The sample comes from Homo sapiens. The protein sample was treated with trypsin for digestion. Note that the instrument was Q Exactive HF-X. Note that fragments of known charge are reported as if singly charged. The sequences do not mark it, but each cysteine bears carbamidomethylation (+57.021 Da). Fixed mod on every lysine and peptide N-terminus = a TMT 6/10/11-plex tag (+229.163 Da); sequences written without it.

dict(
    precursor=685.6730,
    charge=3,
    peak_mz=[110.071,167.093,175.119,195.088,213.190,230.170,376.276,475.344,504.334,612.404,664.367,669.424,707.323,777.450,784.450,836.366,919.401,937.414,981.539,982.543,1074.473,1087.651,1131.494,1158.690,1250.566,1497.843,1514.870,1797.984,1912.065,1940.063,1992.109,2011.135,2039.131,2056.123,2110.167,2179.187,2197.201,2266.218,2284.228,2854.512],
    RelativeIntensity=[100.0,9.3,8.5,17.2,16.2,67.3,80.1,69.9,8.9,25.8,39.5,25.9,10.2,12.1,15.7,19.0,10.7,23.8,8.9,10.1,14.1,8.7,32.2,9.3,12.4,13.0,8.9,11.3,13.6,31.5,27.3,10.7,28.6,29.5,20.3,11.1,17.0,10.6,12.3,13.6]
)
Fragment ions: {"y1 +K": 376.276, "y2 +Q": 504.334, "y3 +C": 664.367, "y4 +I": 777.450, "y6 +GF": 981.539, "b4": 707.323, "b5 +E": 836.366, "b6 +T": 937.414, "b7 +H": 1074.473, "b8 +G": 1131.494, "b6-H2O": 919.401, "immonium H": 110.071, "cleaved tag": 230.170, "y6 13C": 982.543}
Rank 1: SCTEETHGFICQK
Probability: 99%
Modified residues: only the fixed ones | Elemental formula: C81[13C]8H141N21[15N]2O28S2 | Precursor error: +0.2 ppm | Explained intensity: 48% | Cleavages seen: 9 of 12 | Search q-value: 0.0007 | From protein: C-type mannose receptor 2 (MRC2, Q9UBG0) | Species: Homo sapiens | Measured neutral mass: 2053.997 Da